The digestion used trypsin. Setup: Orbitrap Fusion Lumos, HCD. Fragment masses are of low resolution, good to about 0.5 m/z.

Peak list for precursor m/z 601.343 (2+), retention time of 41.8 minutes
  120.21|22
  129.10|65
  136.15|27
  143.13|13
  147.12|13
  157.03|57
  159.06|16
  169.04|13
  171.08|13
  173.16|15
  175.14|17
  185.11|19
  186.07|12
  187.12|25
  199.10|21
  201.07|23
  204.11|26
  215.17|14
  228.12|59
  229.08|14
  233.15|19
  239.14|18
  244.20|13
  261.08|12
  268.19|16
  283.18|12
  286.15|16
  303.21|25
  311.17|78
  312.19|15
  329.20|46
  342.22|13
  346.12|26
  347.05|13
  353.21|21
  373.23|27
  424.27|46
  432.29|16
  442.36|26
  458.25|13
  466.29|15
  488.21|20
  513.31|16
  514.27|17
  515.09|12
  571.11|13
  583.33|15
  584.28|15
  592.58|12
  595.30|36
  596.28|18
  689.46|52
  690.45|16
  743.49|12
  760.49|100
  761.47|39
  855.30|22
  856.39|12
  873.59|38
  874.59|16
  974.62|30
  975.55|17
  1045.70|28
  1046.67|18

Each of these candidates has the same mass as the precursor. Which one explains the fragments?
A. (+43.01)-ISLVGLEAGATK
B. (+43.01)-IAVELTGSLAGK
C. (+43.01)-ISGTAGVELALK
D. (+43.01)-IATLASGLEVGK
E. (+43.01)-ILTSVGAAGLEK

(+43.01)-IATLASGLEVGK (D).

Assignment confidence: 90%
Marked peaks:
129.10	a1
147.12	y1
157.03	b1
204.11	y2
228.12	b2
303.21	y3
311.17	b3-H2O
329.20	b3
424.27	b4-H2O
432.29	y4
442.36	b4
513.31	b5
592.58	p-H2O^2+
689.46	y7
690.45	y7 iso1
743.49	y8-NH3
760.49	y8
761.47	y8 iso1
873.59	y9
874.59	y9 iso1
974.62	y10
975.55	y10 iso1
1045.70	y11
1046.67	y11 iso1